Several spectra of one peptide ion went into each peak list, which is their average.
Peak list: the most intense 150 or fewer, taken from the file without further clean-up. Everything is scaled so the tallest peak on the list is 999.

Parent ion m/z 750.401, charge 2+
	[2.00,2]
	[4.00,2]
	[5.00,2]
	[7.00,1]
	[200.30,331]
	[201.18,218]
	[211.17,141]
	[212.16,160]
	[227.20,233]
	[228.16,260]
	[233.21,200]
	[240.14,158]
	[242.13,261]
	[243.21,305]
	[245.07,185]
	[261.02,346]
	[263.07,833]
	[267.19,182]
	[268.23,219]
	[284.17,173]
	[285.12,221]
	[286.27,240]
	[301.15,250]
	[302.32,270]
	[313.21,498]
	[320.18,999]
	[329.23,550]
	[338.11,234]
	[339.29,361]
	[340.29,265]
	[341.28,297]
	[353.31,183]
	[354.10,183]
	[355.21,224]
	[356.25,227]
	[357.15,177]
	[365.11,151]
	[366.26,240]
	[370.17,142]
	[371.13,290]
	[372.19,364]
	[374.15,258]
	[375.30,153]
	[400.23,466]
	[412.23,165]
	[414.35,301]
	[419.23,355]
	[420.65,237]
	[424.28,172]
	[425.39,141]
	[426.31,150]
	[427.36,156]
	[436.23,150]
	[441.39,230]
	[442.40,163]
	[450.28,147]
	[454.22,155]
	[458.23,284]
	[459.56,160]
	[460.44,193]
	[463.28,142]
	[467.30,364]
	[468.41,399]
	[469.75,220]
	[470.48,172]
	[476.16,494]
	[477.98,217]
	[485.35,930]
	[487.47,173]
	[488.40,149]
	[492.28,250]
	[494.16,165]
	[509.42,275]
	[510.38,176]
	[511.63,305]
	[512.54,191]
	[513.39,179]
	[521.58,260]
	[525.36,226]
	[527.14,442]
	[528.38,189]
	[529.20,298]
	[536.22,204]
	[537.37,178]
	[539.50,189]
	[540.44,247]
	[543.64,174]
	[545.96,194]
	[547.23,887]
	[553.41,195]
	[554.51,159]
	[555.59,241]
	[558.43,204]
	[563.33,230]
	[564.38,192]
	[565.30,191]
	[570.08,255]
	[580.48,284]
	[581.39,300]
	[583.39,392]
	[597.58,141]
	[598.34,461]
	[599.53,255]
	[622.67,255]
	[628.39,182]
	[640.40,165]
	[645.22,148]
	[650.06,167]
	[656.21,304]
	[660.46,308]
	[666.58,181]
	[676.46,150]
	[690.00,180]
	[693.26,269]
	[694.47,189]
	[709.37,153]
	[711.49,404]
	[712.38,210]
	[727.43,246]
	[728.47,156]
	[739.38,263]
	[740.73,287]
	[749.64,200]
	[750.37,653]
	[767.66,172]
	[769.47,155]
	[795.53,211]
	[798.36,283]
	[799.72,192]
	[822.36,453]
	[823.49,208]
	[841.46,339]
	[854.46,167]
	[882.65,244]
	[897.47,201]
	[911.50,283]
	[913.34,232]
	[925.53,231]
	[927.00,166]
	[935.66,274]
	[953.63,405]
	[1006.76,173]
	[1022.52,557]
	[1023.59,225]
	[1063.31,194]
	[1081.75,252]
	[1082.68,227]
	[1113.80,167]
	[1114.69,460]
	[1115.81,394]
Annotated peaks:
263.07 → y2 +DE
320.18 → y3 +G
419.23 → y4 +V
476.16 → y5 +G
547.23 → y6 +A
660.46 → y7 +I
286.27 → b3 +LAT
485.35 → b5 +AQ
598.34 → b6 +L
711.49 → b7 +L
953.63 → b9 +EI
1081.75 → b11 +AG
458.23 → y5-H2O
268.23 → b3-H2O
339.29 → b4-H2O
467.30 → b5-H2O
580.48 → b6-H2O
581.39 → b6-NH3
329.23 → a4
712.38 → b7 iso1
Hits: {"LATAQLLEIAGVGDE": 0.99}
Explained intensity: 24% | Bond coverage: 10 of 14 | From protein: Thiamine-phosphate synthase (thiE, P30137) | Order taken from the database: L1-T3, A4-Q5, D14-E15

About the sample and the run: This one is from Escherichia coli. MS2 fragmentation method: HCD. Fragment masses are of low resolution, good to about 0.5 m/z.